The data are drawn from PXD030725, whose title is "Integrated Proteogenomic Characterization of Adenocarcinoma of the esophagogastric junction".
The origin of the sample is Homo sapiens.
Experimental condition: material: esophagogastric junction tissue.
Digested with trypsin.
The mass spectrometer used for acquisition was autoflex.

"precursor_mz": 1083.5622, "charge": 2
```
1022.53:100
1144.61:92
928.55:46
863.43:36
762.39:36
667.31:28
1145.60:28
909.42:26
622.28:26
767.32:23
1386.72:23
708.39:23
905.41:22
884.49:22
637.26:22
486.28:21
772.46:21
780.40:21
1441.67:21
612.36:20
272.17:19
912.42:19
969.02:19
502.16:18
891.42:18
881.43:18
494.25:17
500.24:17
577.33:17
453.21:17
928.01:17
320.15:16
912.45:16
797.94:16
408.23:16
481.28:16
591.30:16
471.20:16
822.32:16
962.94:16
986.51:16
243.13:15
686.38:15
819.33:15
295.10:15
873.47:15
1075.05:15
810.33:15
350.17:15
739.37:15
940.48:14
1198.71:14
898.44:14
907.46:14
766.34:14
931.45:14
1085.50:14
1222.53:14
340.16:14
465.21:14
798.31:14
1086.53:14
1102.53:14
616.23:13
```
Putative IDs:
* YMVSSVLELPALLQSIDC(+57.02)K	50%
Neutral mass: 2165.110 Da
Peak assignments: b9 = 1022.53, y10 = 1144.61, y7 = 863.43, b7-H2O = 762.39, b6 = 667.31, b8 = 909.42, y5 = 622.28, y12 = 1386.72, b7 = 780.40, b8-H2O = 891.42, y17-NH3++ = 928.01, precursor-NH3++ = 1075.05